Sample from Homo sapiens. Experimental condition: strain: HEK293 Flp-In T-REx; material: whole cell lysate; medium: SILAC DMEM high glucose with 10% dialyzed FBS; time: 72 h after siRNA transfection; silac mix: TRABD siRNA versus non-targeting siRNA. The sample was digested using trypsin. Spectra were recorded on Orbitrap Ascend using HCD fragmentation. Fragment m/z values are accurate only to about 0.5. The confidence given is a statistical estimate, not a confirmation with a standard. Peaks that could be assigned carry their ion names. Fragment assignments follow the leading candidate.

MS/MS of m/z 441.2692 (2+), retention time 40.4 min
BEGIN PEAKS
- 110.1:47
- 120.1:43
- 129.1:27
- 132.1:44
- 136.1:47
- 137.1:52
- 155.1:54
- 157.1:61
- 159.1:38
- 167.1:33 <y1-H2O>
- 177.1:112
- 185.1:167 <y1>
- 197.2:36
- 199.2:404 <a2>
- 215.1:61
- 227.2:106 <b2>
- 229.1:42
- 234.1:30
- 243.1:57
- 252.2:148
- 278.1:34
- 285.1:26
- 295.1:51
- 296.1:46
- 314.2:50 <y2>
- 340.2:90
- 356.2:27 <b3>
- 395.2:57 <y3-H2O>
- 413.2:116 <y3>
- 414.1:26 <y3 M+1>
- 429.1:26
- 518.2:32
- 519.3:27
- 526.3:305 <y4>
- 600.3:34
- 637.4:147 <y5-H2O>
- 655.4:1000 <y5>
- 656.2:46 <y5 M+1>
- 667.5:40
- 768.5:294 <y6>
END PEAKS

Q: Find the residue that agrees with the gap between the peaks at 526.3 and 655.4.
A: Gap 129.1: glutamate (E), residue mass 129.0.

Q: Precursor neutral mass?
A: Neutral mass: 880.524 Da; formula: (m/z − 1.00728) × 2.

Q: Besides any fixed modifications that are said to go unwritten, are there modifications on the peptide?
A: Yes, this peptide carries a heavy SILAC label on R7.

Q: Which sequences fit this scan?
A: LLEIVER[Label:13C(6)15N(4)] (99%)

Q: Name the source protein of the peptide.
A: Twinfilin-1 (TWF1, Q12792), residues 279 to 285.

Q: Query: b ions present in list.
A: b2 and b3.

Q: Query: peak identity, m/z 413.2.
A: m/z 413.2 represents y3, namely the last 3 residues (VER), charge 1+.

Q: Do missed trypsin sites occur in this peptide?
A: Zero.